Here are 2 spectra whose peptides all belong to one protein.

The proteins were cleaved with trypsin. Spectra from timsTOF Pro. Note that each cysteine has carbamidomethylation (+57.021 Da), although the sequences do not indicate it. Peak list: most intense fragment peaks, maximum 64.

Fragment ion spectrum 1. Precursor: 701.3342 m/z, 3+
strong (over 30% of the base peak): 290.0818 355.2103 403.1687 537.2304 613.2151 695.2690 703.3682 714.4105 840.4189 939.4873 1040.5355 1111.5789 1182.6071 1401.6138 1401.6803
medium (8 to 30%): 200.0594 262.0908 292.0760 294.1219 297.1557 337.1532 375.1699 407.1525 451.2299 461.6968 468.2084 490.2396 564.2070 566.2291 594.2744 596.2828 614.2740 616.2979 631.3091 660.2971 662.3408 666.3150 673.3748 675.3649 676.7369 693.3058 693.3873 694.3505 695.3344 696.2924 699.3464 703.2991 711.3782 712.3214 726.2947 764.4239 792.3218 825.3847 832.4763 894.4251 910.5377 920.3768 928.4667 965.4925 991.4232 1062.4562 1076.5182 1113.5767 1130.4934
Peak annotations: y3 355.2103, y6 711.3782, y7 840.4189, y8 939.4873, y9 1040.5355, y10 1111.5789, y11 1182.6071, b2 290.0818, b3 403.1687, b4 566.2291, b5 695.2690, b6 792.3218, b7 920.3768, b8 991.4232, b9 1062.4562, y6-NH3 694.3505, a3 375.1699, precursor-H2O^3 695.3344, int(PQA) 297.1557
Proposed peptides:
1) CEIYEPQAATVEEQVHAK (99%)

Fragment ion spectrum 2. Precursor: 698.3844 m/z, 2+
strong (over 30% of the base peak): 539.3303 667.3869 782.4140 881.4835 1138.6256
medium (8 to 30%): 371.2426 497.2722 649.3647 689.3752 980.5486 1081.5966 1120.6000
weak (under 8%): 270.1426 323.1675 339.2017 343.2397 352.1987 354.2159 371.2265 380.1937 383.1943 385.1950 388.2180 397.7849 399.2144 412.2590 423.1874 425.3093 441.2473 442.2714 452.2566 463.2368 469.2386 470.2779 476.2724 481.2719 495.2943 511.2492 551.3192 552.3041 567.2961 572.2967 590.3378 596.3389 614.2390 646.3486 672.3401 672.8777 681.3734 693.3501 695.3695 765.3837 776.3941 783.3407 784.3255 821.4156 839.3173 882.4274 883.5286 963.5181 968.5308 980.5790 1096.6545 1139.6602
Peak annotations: y3 371.2426, y4 442.2714, y5 539.3303, y6 667.3869, y7 782.4140, y8 881.4835, y8^2 441.2473, y9 980.5486, y10 1081.5966, y11 1138.6256, y3-NH3 354.2159, y7-NH3 765.3837, y7-NH3^2 383.1943, y9-NH3 963.5181, y11-H2O 1120.6000, b6-H2O 497.2722, b7-H2O 596.3389, precursor-H2O^2 689.3752, int(LGTV) 371.2265
Proposed peptides:
1) GSLGTVVDQPAPVR (99%)

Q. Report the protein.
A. Fetuin-B-like (si:ch211-284e20.8, A0A8C9YA44, Sander lucioperca).

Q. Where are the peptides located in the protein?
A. CEIYEPQAATVEEQVHAK (263-280), GSLGTVVDQPAPVR (318-331).

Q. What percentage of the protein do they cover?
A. 9% of the protein: 32 of 354 residues.